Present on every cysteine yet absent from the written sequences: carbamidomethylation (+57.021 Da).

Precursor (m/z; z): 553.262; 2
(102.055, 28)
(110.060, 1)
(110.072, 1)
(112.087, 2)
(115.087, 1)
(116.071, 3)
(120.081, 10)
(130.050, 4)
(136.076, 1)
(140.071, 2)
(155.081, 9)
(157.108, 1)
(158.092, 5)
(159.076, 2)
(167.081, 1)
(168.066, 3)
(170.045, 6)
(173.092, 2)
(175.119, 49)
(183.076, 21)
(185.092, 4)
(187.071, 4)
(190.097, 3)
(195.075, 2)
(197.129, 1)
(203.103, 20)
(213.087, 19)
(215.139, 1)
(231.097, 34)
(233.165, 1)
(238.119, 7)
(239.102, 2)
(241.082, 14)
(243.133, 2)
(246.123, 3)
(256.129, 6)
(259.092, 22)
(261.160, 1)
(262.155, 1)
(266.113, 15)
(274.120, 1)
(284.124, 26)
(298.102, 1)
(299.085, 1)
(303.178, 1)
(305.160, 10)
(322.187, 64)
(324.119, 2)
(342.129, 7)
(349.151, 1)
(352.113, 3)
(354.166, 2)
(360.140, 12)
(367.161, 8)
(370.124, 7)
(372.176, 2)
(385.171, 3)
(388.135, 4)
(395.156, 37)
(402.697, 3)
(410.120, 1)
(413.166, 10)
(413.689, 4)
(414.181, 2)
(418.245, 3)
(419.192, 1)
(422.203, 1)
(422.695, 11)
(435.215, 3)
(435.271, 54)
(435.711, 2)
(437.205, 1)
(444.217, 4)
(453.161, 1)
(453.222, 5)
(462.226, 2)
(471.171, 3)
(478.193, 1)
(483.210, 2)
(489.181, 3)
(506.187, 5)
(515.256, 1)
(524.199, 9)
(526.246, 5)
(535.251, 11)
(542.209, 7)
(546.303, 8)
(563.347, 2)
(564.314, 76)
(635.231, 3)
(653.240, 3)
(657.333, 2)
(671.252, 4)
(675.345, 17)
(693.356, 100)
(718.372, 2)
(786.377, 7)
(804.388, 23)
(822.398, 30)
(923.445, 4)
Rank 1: (-17.03)-QATEEELFR
Confidence in the match: 0.99
Mods: cyclisation to pyroglutamate on the N-terminus | Molecular formula: C48H72N12O18 | Calculated mass: 1104.5088 Da | Explained intensity: 84% | Cleavages seen: 7 of 8
Interpreted peaks:
102.055  imm. E
112.087  imm. R-17
120.081  imm. F
155.081  a2
157.108  y1-18
158.092  y1-17
173.092  int AT
175.119  y1
183.076  b2
203.103  int TE-28
213.087  int TE-18
215.139  int EL-28
231.097  int TE
233.165  int LF-28
241.082  int EE-18
243.133  int EL
256.129  a3
259.092  int EE
261.160  int LF
266.113  b3-18
284.124  b3
305.160  y2-17
322.187  y2
342.129  int TEE-18
354.166  int EEL-18
360.140  int TEE
370.124  int EEE-18
372.176  int EEL
385.171  a4
388.135  int EEE
395.156  b4-18
402.697  y6-18^2
413.166  b4
418.245  y3-17
435.271  y3
453.222  y7-18^2
462.226  y7^2
489.181  int TEEE
524.199  b5-18
542.209  b5
546.303  y4-18
564.314  y4
653.240  b6-18
671.252  b6
675.345  y5-18
693.356  y5
804.388  y6-18
822.398  y6
923.445  y7

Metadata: The sample originates from Homo sapiens. The sample: method: Q Exactive, LC-MS/MS. The protein sample was treated with trypsin for digestion. Fragmentation was carried out by HCD.